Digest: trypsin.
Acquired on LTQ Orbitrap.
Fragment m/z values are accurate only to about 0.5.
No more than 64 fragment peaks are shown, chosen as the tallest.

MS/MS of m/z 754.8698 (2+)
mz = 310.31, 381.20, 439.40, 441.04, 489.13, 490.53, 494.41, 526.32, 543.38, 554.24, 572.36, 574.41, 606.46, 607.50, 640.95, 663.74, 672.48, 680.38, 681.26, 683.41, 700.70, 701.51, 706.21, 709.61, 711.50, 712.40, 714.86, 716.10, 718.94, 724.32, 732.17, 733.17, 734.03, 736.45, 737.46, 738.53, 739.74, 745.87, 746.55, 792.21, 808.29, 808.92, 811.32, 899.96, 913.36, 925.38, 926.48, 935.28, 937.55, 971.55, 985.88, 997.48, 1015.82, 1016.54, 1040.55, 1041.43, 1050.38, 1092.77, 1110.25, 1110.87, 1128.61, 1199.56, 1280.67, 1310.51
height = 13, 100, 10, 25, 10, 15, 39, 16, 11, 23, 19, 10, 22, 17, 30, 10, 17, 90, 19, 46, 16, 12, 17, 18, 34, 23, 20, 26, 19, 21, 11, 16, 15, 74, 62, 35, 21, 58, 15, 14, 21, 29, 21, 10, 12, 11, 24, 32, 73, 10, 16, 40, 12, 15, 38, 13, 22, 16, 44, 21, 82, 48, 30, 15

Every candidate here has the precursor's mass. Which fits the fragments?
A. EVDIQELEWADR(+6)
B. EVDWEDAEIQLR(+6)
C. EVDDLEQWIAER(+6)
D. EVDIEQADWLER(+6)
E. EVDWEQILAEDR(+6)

EVDDLEQWIAER(+6) (C). The b and y ion matches total 3 for A, 3 for B, 14 for C, 7 for D and 4 for E.

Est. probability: 99%
Assignments: 310.31 -> y_2; 381.20 -> y_3; 494.41 -> y_4; 680.38 -> y_5; 937.55 -> y_7; 1280.67 -> y_10; 640.95 -> y_10++; 572.36 -> b_5; 1128.61 -> b_9; 1199.56 -> b_10; 554.24 -> b_5-H2O; 683.41 -> b_6-H2O; 811.32 -> b_7-H2O; 997.48 -> b_8-H2O; 745.87 -> p-H2O++; 681.26 -> y_5 isotope